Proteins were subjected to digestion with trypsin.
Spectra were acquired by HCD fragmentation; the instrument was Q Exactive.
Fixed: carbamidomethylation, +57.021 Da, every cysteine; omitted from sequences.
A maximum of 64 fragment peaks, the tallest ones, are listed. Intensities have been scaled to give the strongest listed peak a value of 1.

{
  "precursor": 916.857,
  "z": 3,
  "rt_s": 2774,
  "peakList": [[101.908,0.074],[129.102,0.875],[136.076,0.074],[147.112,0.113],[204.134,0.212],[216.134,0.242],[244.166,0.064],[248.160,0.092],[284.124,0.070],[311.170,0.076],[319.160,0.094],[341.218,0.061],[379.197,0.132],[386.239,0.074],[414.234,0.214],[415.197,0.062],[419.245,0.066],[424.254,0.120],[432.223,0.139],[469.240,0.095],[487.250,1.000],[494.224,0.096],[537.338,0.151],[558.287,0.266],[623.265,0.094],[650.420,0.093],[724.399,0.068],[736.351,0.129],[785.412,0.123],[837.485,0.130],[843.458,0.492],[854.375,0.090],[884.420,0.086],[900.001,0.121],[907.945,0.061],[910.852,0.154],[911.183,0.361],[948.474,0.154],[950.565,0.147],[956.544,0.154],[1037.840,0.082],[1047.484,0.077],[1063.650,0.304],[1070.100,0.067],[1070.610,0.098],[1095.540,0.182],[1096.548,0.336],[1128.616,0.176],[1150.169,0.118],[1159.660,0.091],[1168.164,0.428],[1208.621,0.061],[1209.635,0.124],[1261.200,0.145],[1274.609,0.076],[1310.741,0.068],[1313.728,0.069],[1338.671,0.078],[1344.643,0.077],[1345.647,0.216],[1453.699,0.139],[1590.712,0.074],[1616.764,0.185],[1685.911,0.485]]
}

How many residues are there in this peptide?
It contains 24 residues.

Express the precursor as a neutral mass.
With 1.00728 as the proton mass, (m/z − 1.00728) × 3 = 2747.549 Da.

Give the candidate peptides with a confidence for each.
KVGEPVNLLIPFQGKPRPQVTW[Oxidation]TK (85%)

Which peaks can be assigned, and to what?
{"147.112": "y1+", "248.160": "y2+", "1128.616": "y9+", "1313.728": "y11+", "1685.911": "y14+", "843.458": "y14++", "900.001": "y15++", "956.544": "y16++", "1070.100": "y18++", "1168.164": "y20++", "1261.200": "y22++", "1310.741": "y23++", "414.234": "b4+", "724.399": "b7+", "837.485": "b8+", "419.245": "b8++", "950.565": "b9+", "1063.650": "b10+", "1150.169": "b21++", "129.102": "y1-H2O+", "432.223": "y3-H2O+", "1159.660": "y20-NH3++", "386.239": "a4+", "910.852": "parent-H2O+++", "911.183": "parent-NH3+++", "284.124": "internal-GEP", "311.170": "internal-PVN", "341.218": "internal-NLL", "424.254": "internal-PVNL", "537.338": "internal-PVNLL", "650.420": "internal-PVNLLI", "1070.610": "y18++ 13C"}

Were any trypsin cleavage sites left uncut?
Yes; the enzyme missed 1, after K1.

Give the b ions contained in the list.
b4, b7, b8, b9, b10 and b21.